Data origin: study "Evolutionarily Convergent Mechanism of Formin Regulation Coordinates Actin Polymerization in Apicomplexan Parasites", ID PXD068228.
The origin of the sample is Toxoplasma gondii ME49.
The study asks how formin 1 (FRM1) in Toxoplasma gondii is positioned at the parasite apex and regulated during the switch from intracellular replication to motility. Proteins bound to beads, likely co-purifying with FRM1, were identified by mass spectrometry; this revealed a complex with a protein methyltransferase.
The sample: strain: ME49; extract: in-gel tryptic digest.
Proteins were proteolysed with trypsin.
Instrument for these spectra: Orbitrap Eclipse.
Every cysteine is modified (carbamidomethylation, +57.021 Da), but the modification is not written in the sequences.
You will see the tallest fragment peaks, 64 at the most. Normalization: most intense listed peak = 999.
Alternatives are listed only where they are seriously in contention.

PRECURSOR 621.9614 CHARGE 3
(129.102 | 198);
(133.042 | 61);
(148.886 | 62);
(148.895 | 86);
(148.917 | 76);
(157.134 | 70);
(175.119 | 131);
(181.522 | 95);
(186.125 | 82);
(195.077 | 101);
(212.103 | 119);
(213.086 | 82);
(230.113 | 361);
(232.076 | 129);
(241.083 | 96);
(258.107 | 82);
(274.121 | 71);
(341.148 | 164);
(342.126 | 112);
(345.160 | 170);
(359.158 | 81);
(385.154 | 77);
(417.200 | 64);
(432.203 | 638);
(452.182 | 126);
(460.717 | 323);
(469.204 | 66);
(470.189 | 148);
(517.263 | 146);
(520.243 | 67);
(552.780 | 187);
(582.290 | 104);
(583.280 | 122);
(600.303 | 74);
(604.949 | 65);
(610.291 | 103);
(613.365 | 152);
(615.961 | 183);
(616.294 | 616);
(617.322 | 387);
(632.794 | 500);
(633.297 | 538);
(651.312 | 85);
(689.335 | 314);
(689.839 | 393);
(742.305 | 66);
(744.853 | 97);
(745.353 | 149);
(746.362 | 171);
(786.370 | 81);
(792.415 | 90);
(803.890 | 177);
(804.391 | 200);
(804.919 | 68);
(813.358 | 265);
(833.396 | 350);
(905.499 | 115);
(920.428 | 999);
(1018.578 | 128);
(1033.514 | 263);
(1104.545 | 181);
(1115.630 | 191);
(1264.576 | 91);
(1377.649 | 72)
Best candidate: QETQLCAISSEGKPCR (confidence 0.99)
Theoretical neutral mass: 1862.8615 Da | Matched intensity: 80% | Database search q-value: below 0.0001 | Observed mass: 1862.862 Da | Residues whose order the peaks leave open: Q1-E2, G12-K13, P14-C15
Ions assigned:
133.04 immonium C(cam)
175.12 y1
186.13 int. GK
230.11 a2
232.08 int. CA
241.08 b2-NH3
258.11 b2
274.12 int. LC
341.15 b3-H2O
342.13 b3-NH3
345.16 int. LCA
359.16 b3
417.20 y7(2+)
432.20 y3
460.72 y8(2+)
469.20 b4-H2O
470.19 b4-NH3
517.26 y9(2+)
552.78 y10(2+)
582.29 b5-H2O
583.28 b5-NH3
600.30 b5
615.96 prec-H2O(3+)
616.29 prec-NH3(3+)
617.32 y5
632.79 y11(2+)
633.30 y11(2+) isotope
689.34 y12(2+)
689.84 y12(2+) isotope
744.85 y13-NH3(2+)
745.35 y13-NH3(2+) isotope
746.36 y6
803.89 y14(2+)
804.39 y14(2+) isotope
813.36 b7-H2O
833.40 y7
920.43 y8
1033.51 y9
1104.55 y10
1264.58 y11
1377.65 y12